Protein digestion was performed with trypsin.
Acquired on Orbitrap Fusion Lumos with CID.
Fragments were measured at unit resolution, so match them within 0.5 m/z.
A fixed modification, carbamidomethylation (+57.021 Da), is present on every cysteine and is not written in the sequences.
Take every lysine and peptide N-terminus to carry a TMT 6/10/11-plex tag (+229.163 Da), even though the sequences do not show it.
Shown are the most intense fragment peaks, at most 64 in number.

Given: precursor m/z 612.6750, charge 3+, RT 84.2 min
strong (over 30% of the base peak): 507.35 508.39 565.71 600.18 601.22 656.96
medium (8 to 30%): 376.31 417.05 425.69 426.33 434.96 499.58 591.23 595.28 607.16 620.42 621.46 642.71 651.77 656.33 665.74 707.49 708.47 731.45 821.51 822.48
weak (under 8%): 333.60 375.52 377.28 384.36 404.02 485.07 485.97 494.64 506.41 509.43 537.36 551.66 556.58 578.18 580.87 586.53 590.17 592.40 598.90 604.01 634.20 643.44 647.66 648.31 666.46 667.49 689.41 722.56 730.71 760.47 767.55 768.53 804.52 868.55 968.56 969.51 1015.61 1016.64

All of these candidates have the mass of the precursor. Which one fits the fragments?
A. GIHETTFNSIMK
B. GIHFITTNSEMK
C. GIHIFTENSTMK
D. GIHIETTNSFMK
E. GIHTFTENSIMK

Answer: A (GIHETTFNSIMK). The b and y ion matches total 19 for A, 6 for B, 5 for C, 5 for D and 12 for E.

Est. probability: 99%
Fragment matches:
376.31: y1
377.28: y1 iso1
425.69: b6-18^2+
434.96: b6^2+
499.58: b7-18^2+
507.35: y2
537.36: b3
565.71: b8^2+
620.42: y3
621.46: y3 iso1
656.33: b10-18^2+
665.74: b10^2+
666.46: b4
689.41: y4-18
707.49: y4
767.55: b5
804.52: y5-17
821.51: y5
868.55: b6
968.56: y6
1015.61: b7